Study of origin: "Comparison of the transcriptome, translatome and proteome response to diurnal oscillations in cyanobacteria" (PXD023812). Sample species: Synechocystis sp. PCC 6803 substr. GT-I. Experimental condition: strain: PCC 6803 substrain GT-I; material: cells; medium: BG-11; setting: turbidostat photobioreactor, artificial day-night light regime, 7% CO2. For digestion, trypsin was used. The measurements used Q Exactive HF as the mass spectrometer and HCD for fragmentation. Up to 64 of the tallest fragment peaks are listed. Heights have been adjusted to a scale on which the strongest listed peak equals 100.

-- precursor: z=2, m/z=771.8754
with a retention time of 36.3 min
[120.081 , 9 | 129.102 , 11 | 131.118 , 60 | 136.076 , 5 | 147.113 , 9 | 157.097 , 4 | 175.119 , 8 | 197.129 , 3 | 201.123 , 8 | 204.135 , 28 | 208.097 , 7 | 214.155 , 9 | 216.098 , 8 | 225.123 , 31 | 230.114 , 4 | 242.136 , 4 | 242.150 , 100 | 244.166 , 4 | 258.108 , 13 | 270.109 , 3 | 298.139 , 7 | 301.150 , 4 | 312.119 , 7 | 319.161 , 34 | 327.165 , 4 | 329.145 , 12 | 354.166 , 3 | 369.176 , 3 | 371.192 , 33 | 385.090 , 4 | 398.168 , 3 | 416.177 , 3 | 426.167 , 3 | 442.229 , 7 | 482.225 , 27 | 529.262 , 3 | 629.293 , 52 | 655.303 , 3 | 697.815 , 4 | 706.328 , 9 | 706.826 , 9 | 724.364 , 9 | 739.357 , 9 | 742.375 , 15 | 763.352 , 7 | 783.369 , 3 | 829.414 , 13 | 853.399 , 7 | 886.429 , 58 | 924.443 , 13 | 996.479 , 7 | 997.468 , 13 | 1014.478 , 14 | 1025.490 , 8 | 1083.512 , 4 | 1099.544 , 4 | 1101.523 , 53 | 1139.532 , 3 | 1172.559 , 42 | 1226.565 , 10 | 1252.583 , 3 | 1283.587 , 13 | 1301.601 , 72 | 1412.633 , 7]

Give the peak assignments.
120.08 = imm F; 129.10 = y1-H2O; 136.08 = imm Y; 147.11 = y1; 201.12 = internal SI; 204.14 = y2; 214.16 = a2; 216.10 = internal SQ; 225.12 = b2-NH3; 230.11 = internal QE-CO; 242.15 = b2; 258.11 = internal QE; 301.15 = y3-H2O; 319.16 = y3; 329.15 = internal QEA; 354.17 = b3-NH3; 371.19 = b3; 416.18 = internal QEAS; 426.17 = internal FYD; 442.23 = b4; 482.23 = y4; 529.26 = b5; 629.29 = y5; 706.33 = y13-H2O++; 706.83 = y13-NH3++; 724.36 = y6-H2O; 742.38 = y6; 783.37 = b8-H2O; 829.41 = y7; 886.43 = y8; 996.48 = y9-H2O; 997.47 = y9-NH3; 1083.51 = y10-H2O; 1101.52 = y10; 1172.56 = y11; 1283.59 = y12-H2O; 1301.60 = y12; 1412.63 = y13-NH3

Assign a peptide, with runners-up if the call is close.
  LQEASQGSIFYDGK (confidence 99%)
Looks chimeric with: DSISNTAEYGDLTR [z=2] - 175.12 = y1; 924.44 = y8; 1025.49 = y9; 1139.53 = y10; 1226.57 = y11